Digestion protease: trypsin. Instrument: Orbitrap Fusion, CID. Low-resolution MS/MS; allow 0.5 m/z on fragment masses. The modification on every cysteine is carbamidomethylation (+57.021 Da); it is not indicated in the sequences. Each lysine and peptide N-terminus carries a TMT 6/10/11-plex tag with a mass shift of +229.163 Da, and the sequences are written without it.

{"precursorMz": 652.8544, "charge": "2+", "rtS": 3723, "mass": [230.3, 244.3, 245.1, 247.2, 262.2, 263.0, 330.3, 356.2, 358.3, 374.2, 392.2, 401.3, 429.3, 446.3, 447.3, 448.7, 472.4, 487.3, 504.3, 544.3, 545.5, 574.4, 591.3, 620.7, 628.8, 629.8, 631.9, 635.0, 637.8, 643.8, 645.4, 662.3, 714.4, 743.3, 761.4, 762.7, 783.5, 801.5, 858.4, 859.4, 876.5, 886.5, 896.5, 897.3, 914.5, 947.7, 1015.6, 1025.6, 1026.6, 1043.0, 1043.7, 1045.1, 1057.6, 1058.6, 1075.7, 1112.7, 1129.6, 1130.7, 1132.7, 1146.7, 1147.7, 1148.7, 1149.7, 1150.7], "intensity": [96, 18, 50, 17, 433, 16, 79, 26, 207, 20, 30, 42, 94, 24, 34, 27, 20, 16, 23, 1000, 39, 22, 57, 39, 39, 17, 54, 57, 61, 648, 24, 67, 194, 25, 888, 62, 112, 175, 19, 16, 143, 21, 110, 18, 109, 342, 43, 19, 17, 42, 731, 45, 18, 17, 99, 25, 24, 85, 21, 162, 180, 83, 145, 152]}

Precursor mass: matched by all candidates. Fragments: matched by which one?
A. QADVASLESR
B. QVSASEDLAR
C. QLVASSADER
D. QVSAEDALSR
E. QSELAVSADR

Candidate A.

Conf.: 0.99
Peak labels: 245.1 is y2-17; 262.2 is y2; 330.3 is a1; 358.3 is b1; 401.3 is a2; 429.3 is b2; 504.3 is y4; 544.3 is b3; 545.5 is b3 M+1; 574.4 is y5-17; 591.3 is y5; 643.8 is prec-18^2; 645.4 is y6-17; 662.3 is y6; 714.4 is b5; 761.4 is y7; 783.5 is b6-18; 801.5 is b6; 876.5 is y8; 886.5 is a7; 896.5 is b7-18; 897.3 is b7-18 M+1; 914.5 is b7; 947.7 is y9; 1015.6 is a8; 1025.6 is b8-18; 1043.7 is b8; 1112.7 is b9-18; 1130.7 is b9